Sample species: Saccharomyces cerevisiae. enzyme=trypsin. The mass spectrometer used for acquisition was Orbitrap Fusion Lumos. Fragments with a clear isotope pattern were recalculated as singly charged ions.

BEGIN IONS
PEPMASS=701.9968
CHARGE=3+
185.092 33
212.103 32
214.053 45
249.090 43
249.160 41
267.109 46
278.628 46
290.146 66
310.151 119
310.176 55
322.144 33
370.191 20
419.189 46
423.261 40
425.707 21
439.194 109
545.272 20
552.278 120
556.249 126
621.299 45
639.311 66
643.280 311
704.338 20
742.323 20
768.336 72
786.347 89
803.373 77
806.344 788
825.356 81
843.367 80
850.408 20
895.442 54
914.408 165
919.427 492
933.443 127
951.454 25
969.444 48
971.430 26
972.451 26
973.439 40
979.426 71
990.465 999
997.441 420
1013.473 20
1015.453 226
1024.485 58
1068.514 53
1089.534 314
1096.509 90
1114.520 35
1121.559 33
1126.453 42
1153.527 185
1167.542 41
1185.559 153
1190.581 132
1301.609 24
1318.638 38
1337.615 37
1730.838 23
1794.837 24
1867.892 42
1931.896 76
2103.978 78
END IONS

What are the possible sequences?
#1 TAHELSM[Oxidation]QTVAIYSHEDR	99%

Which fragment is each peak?
267.109 → HE internal
278.628 → y4^2
290.146 → y2
310.151 → b3
322.144 → y5^2
419.189 → y3
439.194 → b4
545.272 → y9^2
552.278 → b5
556.249 → y4
621.299 → b6-H2O
639.311 → b6
643.280 → y5
768.336 → b7-H2O
786.347 → b7
806.344 → y6
850.408 → b8-CH4SO
914.408 → b8
919.427 → y7
951.454 → b9-CH4SO
972.451 → y8-H2O
973.439 → y8-NH3
990.465 → y8
997.441 → b9-H2O
1015.453 → b9
1089.534 → y9
1096.509 → b10-H2O
1114.520 → b10
1121.559 → b11-CH4SO
1167.542 → b11-H2O
1185.559 → b11
1190.581 → y10
1301.609 → y11-NH3
1318.638 → y11
1730.838 → y15-CH4SO
1794.837 → y15
1867.892 → y16-CH4SO
1931.896 → y16
2103.978 → precursor

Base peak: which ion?
What appears at m/z 990.465 is y8, namely the last 8 residues (AIYSHEDR), charge 1+.

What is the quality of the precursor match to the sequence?
Error -0.3 ppm vs. calculated m/z 701.9970.

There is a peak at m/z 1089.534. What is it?
m/z 1089.534 is assigned as y9, that is, the last 9 residues (VAIYSHEDR), charge 1+.

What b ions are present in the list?
b3, b4, b5, b6, b7, b8, b9, b10 and b11.